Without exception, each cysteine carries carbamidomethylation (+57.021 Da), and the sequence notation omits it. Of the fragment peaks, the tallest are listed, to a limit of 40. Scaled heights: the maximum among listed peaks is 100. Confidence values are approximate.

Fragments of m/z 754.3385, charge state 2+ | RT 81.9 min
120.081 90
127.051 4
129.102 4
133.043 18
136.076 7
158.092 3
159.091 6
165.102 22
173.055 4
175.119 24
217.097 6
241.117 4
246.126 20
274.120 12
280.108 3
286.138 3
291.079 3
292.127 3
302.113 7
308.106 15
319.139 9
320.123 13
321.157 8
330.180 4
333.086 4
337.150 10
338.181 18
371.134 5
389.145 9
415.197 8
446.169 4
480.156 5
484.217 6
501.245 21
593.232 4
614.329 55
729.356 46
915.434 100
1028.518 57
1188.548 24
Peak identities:
- 915.434: y6
- 120.081: imm(F)
- 1028.518: y7
- 614.329: y4
- 729.356: y5
- 1188.548: y8
- 175.119: y1
- 501.245: y3
- 246.126: int. CL-28
- 133.043: imm(C(cam))
- 338.181: y2
- 308.106: int. FC
- 320.123: b3
- 274.120: int. CL
- 415.197: int. LWD
- 321.157: y2-17
- 302.113: b3-18
- 136.076: imm(Y)
- 159.091: imm(W)
- 484.217: y3-17
- 480.156: b4
- 593.232: b5
- 173.055: b2
- 292.127: a3
- 158.092: y1-17
Peptide candidates:
#1 GDFCLWDLYYR, probability 99%
Modified residues: only the fixed ones
Formula: C71H94N16O19S
Calculated monoisotopic mass: 1506.6602 Da
Precursor error: +1.5 ppm
Matched intensity: 86%
Bond coverage: 9 of 10
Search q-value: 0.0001
From protein: VWFD domain-containing protein (DPMN_105036, A0A9D4H8U5)
Taxon: Dreissena polymorpha
Measured neutral mass: 1506.662 Da
Residues the ladder does not order: G1-D2

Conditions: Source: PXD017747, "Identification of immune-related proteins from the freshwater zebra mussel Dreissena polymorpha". Sampled organism(s): Dreissena polymorpha. The digest was prepared with trypsin. The measurements were made on Q Exactive HF.